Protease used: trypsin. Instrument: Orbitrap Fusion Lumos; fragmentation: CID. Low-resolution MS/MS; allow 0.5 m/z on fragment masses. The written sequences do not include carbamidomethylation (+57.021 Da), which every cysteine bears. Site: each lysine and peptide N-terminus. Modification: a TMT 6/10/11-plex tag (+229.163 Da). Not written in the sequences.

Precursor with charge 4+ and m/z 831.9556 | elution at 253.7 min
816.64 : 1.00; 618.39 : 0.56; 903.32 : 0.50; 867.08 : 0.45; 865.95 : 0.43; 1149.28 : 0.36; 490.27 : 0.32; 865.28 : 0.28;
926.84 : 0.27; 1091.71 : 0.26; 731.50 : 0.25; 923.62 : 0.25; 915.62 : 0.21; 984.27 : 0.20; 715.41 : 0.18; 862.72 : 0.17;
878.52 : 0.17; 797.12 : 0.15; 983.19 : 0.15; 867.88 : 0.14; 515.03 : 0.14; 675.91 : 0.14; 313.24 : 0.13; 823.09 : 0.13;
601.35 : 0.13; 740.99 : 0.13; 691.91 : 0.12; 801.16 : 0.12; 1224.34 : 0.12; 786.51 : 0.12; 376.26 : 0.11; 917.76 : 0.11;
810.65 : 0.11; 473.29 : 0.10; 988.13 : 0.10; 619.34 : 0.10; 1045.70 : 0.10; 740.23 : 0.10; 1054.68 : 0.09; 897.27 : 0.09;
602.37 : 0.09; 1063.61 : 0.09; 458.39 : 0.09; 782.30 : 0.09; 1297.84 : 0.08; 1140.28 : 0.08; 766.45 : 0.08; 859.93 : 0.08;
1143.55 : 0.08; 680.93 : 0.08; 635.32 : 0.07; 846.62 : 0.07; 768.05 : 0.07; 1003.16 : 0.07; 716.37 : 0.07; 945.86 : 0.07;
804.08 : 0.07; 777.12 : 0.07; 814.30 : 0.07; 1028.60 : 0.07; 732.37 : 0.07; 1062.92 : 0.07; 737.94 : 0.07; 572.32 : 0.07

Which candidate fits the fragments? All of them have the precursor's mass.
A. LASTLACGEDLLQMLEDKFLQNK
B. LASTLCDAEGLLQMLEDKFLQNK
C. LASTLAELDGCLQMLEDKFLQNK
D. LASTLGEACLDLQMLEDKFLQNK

C

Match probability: 99%
Assigned peaks:
- 376.26: y1
- 458.39: b7(2+)
- 473.29: a3 or y2-NH3
- 490.27: y2
- 572.32: b9(2+)
- 601.35: y3-NH3
- 618.39: y3
- 619.34: y3+i
- 675.91: y7(2+)
- 680.93: b11(2+)
- 715.41: b5
- 716.37: b5+i
- 731.50: y4
- 732.37: y4+i
- 766.45: y15(3+)
- 786.51: b6
- 797.12: y9(2+)
- 804.08: y16(3+)
- 862.72: y10(2+)
- 867.08: b14(2+)
- 878.52: y5
- 915.62: b7
- 923.62: b15(2+)
- 926.84: y11(2+)
- 983.19: y12(2+)
- 988.13: b16(2+)
- 1028.60: b8
- 1045.70: b17(2+)
- 1091.71: y14(2+)
- 1140.28: y15-H2O(2+)
- 1143.55: b9
- 1149.28: y15(2+)
- 1224.34: b18(2+)
- 1297.84: b19(2+)